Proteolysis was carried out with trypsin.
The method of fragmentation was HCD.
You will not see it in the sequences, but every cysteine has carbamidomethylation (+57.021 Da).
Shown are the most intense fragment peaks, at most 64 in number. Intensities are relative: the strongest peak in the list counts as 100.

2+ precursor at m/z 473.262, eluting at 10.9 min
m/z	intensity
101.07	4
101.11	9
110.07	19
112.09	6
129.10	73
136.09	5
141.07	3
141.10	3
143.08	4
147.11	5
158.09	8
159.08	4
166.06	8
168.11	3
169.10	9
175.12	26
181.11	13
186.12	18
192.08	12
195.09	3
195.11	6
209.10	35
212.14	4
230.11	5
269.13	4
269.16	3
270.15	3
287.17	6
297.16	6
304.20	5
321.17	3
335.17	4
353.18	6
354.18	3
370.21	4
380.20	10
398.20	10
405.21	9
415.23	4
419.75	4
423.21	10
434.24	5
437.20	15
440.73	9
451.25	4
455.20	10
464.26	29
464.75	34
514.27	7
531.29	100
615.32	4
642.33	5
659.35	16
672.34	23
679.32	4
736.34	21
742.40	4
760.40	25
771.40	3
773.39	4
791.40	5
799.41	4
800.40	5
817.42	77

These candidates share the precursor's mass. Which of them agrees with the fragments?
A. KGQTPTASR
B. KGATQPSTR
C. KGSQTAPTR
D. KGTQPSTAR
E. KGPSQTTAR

D fits best. How many b and y ions match? 8 for A, 5 for B, 5 for C, 10 for D and 6 for E.

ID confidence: 99%
Identified fragments: immonium Q at 101.07, a1 at 101.11, immonium R-NH3 at 112.09, internal GT-H2O at 141.07, y1-NH3 at 158.09, internal GT at 159.08, b2-H2O at 168.11, b2-NH3 at 169.10, y1 at 175.12, b2 at 186.12, internal TQ at 230.11, b3-H2O at 269.16, b3-NH3 at 270.15, b3 at 287.17, y6-H2O^2 at 321.17, b4-NH3 at 398.20, b4 at 415.23, y4 at 434.24, precursor-H2O^2 at 464.26, precursor-NH3^2 at 464.75, y5-NH3 at 514.27, y5 at 531.29, y6-NH3 at 642.33, y6 at 659.35, y7 at 760.40, b8 at 771.40, y8-H2O at 799.41, y8-NH3 at 800.40, y8 at 817.42